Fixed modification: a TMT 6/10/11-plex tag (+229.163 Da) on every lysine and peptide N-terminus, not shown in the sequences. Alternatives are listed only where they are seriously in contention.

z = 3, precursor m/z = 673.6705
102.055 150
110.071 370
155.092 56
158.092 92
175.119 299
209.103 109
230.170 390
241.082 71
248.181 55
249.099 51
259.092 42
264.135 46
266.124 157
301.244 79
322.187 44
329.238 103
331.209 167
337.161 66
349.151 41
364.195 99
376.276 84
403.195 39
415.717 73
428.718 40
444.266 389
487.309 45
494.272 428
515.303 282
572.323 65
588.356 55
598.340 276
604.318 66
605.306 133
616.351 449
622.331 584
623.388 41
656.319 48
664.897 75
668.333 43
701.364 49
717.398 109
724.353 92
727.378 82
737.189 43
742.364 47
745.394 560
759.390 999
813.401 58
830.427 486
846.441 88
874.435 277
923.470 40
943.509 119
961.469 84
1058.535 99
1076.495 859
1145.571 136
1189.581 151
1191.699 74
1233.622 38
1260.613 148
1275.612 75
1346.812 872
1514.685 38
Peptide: VDATEESDLAHQYGVR - firm
Modified residues: only the fixed ones
Theoretical neutral mass: 2017.9908 Da
Matched intensity: 81%
Backbone bonds with an ion: 14 of 15
Source protein: Protein disulfide-isomerase (P4HB, A0A8P0N8H7)
Position in protein: 84-99
Organism: Canis lupus
Residues whose order the peaks leave open: G14-V15
Peak identities: {"759.39": "y6", "1076.50": "b8", "622.33": "y5", "745.39": "b5", "830.43": "y7", "616.35": "b4", "494.27": "y4", "230.17": "whole tag", "444.27": "b2", "110.07": "immonium H", "175.12": "y1", "515.30": "b3", "874.44": "b6", "598.34": "b4-H2O", "331.21": "y3", "266.12": "internal HQ", "1189.58": "b9", "102.06": "immonium E", "1260.61": "b10", "1145.57": "y10", "605.31": "y5-NH3", "943.51": "y8", "209.10": "internal AH", "717.40": "a5", "329.24": "b1", "1058.54": "y9", "158.09": "y1-NH3", "846.44": "a6", "961.47": "b7", "727.38": "b5-H2O", "301.24": "a1", "415.72": "y7 2+", "241.08": "internal EE-H2O", "337.16": "internal AHQ", "813.40": "y7-NH3", "588.36": "a4", "742.36": "y6-NH3", "487.31": "a3", "322.19": "internal LAH", "259.09": "internal EE", "349.15": "internal QYG"}

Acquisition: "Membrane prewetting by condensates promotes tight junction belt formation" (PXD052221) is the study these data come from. Organism(s): Canis lupus familiaris. The sample: strain: MDCK-II. enzyme=trypsin. The data come from Orbitrap Fusion Lumos.